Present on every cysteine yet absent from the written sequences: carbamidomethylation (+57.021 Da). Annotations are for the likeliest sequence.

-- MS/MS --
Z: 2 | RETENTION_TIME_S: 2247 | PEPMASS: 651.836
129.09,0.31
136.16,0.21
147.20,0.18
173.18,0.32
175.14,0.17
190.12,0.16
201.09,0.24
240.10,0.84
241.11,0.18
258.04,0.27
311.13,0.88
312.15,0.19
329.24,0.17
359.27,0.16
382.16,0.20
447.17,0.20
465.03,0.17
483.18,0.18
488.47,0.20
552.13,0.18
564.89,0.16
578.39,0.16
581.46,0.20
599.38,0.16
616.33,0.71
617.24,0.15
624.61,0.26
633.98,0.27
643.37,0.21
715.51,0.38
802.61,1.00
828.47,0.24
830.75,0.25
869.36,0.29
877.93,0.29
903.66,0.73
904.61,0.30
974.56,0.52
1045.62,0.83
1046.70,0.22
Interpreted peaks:
* 175.14 = y1 +R
* 359.27 = y3 +AL
* 488.47 = y4 +E
* 616.33 = y5 +Q
* 715.51 = y6 +V
* 802.61 = y7 +S
* 903.66 = y8 +T
* 974.56 = y9 +A
* 1045.62 = y10 +A
* 258.04 = b2 +EQ
* 329.24 = b3 +A
* 599.38 = y5-17
* 240.10 = b2-18
* 311.13 = b3-18
* 382.16 = b4-18
* 483.18 = b5-18
* 617.24 = y5 13C
* 904.61 = y8 13C
* 1046.70 = y10 13C
Peptide: EQAATSVQEALR - 99%
Modifications: none
Elemental formula: C53H91N17O21
Theoretical neutral mass: 1301.6575 Da
Share of listed intensity explained: 63%
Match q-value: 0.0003
Observed mass: 1301.657 Da
Residues the ladder does not order: E1-Q2, A10-L11

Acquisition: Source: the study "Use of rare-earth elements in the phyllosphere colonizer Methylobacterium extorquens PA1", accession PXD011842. Sample: Methylorubrum extorquens PA1. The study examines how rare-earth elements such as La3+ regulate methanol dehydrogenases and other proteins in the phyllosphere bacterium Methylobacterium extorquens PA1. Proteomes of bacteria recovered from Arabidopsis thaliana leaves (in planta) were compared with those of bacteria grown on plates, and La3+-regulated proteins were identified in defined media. Sample conditions: strain: PA1; material: bacterial cells. Proteolysis: trypsin. The mass spectrometer used was Orbitrap Fusion, with HCD as the fragmentation method. MS2 resolution: low (0.5 m/z tolerance).